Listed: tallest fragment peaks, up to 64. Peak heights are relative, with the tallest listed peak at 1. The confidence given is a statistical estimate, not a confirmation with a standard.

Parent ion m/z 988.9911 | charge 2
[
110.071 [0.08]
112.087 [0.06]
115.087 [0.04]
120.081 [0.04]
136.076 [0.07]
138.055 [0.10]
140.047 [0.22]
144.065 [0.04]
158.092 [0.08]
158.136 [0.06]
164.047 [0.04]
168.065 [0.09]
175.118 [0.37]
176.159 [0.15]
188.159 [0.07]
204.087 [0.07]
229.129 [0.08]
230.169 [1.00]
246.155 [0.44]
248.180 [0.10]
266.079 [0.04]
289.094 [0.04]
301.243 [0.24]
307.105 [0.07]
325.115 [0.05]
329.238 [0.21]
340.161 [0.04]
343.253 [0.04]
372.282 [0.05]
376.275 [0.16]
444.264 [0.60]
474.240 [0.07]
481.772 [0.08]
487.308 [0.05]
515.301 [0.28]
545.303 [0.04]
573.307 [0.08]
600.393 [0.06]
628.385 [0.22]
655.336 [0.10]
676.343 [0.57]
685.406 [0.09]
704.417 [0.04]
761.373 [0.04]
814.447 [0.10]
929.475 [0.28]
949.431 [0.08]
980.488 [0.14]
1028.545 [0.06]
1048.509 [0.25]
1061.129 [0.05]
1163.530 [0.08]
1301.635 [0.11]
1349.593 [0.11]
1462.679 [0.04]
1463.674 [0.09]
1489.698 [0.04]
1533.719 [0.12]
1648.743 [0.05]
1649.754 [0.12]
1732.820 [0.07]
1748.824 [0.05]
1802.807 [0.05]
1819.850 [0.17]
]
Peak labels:
112.087 immonium R-NH3
158.092 y1-NH3
175.118 y1
229.129 y2-NH3
230.169 cleaved tag
246.155 y2
301.243 a1
329.238 b1
444.264 b2
487.308 a3
515.301 b3
545.303 y5
600.393 a4
628.385 b4
676.343 y6
685.406 b5
814.447 b6
929.475 b7
949.431 y9
1028.545 b8
1048.509 y10
1163.530 y11
1301.635 b11
1349.593 y13
1462.679 y14
1489.698 b13
1533.719 y15
1648.743 y16
Plausible peptides: {"[TMT6plex]-VDALGEDVGTDMGIEAR": 0.99}
Mods: a TMT 6/10/11-plex tag on the N-terminus | Formula: C79[13C]4H138N21[15N]O31S | Calculated monoisotopic mass: 1975.9724 Da | Error: -2.4 ppm | Matched intensity: 67% | Bond coverage: 13 of 16 | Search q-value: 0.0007 | Source protein: Nucleolar protein 58 (NEMVEDRAFT_v1g238448, A7RI45) | Location: 373-389 | Observed mass: 1975.968 Da

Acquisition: Species of origin: Nematostella vectensis. Sample details: material: decellularized mesoglea (extracellular matrix). The sample was digested using trypsin. Spectra from Q Exactive.